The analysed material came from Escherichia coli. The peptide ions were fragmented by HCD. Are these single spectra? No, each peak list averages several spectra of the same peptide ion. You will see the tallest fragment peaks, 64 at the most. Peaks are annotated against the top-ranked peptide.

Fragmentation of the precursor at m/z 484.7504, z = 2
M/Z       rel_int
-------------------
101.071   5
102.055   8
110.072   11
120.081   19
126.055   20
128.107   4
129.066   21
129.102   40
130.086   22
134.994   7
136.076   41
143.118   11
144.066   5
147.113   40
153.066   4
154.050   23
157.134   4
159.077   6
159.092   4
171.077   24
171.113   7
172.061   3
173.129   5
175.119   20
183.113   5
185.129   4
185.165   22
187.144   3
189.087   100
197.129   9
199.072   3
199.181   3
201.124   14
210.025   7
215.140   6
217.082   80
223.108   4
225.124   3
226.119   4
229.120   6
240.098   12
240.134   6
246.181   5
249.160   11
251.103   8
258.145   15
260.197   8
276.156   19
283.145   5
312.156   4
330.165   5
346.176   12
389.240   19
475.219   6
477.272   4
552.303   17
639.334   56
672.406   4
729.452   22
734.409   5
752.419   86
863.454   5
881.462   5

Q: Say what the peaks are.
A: y1 +K (147.113) | y2 +E (276.156) | y3 +L (389.240) | y4 +Y (552.303) | y5 +S (639.334) | y6 +L (752.419) | y7 +E (881.462) | b2 +SE (217.082) | b3 +L (330.165) | y1-H2O (129.102) | y1-NH3 (130.086) | y2-H2O (258.145) | y6-H2O (734.409) | y7-H2O (863.454) | b2-H2O (199.072) | b3-H2O (312.156) | a2 (189.087) | int(LS-CO) (173.129) | int(LS-H2O) (183.113) | int(LS) (201.124) | int(SY-CO) (223.108) | int(SY) (251.103) | int(LSYL) (477.272) | imm E (102.055) | imm Y (136.076)

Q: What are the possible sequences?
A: SELSYLEK
Probability correct: 99%
Other contenders: none

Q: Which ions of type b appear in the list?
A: b2 and b3.

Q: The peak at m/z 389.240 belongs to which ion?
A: m/z 389.240 corresponds to y3, i.e. the last 3 residues (LEK), charge 1+.